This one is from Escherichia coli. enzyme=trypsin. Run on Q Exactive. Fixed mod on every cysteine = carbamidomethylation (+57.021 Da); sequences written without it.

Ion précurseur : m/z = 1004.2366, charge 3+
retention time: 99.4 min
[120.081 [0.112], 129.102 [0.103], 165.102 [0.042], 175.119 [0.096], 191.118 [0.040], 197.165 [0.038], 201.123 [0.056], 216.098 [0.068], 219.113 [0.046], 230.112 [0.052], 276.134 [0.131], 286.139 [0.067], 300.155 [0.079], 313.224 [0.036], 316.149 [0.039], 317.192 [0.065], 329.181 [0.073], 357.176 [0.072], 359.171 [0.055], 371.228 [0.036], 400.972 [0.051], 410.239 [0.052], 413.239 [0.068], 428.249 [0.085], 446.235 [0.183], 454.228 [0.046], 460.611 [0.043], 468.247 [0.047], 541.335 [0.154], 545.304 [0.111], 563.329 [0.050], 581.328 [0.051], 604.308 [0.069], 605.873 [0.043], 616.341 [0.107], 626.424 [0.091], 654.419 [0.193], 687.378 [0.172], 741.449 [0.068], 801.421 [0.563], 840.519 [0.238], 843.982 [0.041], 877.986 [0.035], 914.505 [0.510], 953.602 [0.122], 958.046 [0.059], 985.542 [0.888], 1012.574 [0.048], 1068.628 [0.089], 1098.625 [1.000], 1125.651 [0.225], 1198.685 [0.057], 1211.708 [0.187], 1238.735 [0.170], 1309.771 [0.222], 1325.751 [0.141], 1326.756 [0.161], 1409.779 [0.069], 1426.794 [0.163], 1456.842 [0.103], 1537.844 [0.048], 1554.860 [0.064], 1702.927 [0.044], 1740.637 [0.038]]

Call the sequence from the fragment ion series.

The 3+ precursor ion, m/z 1004.2366, has neutral mass 3009.688 Da.

The y ions, taken from the C-terminus, build up from water plus a proton (19.018):
y1 175.119: +156.101 = R
y3 317.192: +142.073 = tentatively A + A
y4 446.235: +129.043 = E
y5 545.304: +99.069 = V
y6 616.341: +71.037 = A
y7 687.378: +71.037 = A
y8 801.421: +114.043 = N
y9 914.505: +113.084 = L/I
y10 985.542: +71.037 = A
y11 1098.625: +113.083 = L/I
y12 1211.708: +113.083 = L/I
y13 1325.751: +114.043 = N
y14 1426.794: +101.043 = T
y15 1554.860: +128.066 = Q
How far from the last y ion to MH+? 1455.84 = a stretch of undetermined residues

b fragments, read from the N-terminus, starting with one proton (1.007):
b(n) 313.224: +312.217 = tentatively R + R
b(n) 428.249: +115.025 = D
b(n) 541.335: +113.086 = L/I
b(n) 654.419: +113.084 = L/I
b(n) 741.449: +87.030 = S
b(n) 840.519: +99.070 = V
b(n) 953.602: +113.083 = L/I
b(n) 1068.628: +115.026 = D
b(n) 1125.651: +57.023 = G
b(n) 1238.735: +113.084 = L/I
b(n) 1309.771: +71.036 = A
b(n) 1456.842: +147.071 = F

The steps fix <gap 312.217>DLLSVLDGLAFQTNLLALNAAVE<gap 142.073>R, where a mass stands for residues that they leave open. Each L may be isoleucine.

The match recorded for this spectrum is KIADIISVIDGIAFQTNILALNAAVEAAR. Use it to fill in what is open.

Gap 312.217 -> KIA (312.216)
Gap 142.073 -> AA (142.074)
Its calculated mass is 3009.686 Da, and the precursor gives 3009.688.

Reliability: very high
Marked peaks:
1098.625: y11
985.542: y10
801.421: y8
914.505: y9
840.519: b8
1125.651: b11
1309.771: b13
654.419: b6
1211.708: y12
446.235: y4
687.378: y7
1238.735: b12
1426.794: y14
1326.756: y13 13C
541.335: b5
1325.751: y13
276.134: internal FQ
953.602: b9
120.081: F immonium
545.304: y5
616.341: y6
1456.842: b14
175.119: y1
626.424: a6
1068.628: b10
428.249: b4
300.155: internal IAD
329.181: internal TNI
357.176: internal DGIA
1409.779: y14-NH3
216.098: internal TN
741.449: b7
413.239: internal IADI
286.139: internal IDG
317.192: y3
1554.860: y15
201.123: internal IS
410.239: b4-H2O
230.112: internal QT
563.329: b11++
1537.844: y15-NH3
219.113: internal AF
191.118: internal AF-CO
371.228: b7++
313.224: b3
877.986: y17-H2O++